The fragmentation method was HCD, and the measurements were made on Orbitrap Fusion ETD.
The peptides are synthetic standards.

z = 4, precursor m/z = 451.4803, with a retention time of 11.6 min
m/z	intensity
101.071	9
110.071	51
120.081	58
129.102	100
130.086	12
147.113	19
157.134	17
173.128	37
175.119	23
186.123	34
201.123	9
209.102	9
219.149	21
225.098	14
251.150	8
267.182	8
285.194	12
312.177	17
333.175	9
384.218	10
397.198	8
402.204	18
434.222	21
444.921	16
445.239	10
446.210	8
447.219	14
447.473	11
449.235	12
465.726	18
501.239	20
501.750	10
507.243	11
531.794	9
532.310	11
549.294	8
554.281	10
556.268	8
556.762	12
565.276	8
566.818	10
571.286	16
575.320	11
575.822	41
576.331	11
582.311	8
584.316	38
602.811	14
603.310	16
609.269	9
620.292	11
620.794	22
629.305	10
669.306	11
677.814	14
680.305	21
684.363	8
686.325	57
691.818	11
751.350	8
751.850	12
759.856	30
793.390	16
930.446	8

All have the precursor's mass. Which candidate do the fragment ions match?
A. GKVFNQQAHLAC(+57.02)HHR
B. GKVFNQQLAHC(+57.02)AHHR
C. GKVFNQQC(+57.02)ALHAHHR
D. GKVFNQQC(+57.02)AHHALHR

Choose A, GKVFNQQAHLAC(+57.02)HHR. The b and y ions that match come to 16 for A, 12 for B, 11 for C and 9 for D.

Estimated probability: 99%
Annotated peaks: 175.12 (y1), 312.18 (y2), 449.24 (y3), 609.27 (y4), 680.31 (y5), 793.39 (y6), 397.20 (y6++), 930.45 (y7), 465.73 (y7++), 501.24 (y8++), 565.28 (y9++), 629.31 (y10++), 686.33 (y11++), 759.86 (y12++), 186.12 (b2), 285.19 (b3), 556.76 (y9-NH3++), 620.79 (y10-NH3++), 751.35 (y12-NH3++), 267.18 (b3-H2O), 447.22 (parent-NH3++++), 209.10 (int. AH), 251.15 (int. HL), 101.07 (Q immonium), 110.07 (H immonium), 120.08 (F immonium), 447.47 (parent-NH3++++ 13C), 751.85 (y12-NH3++ 13C)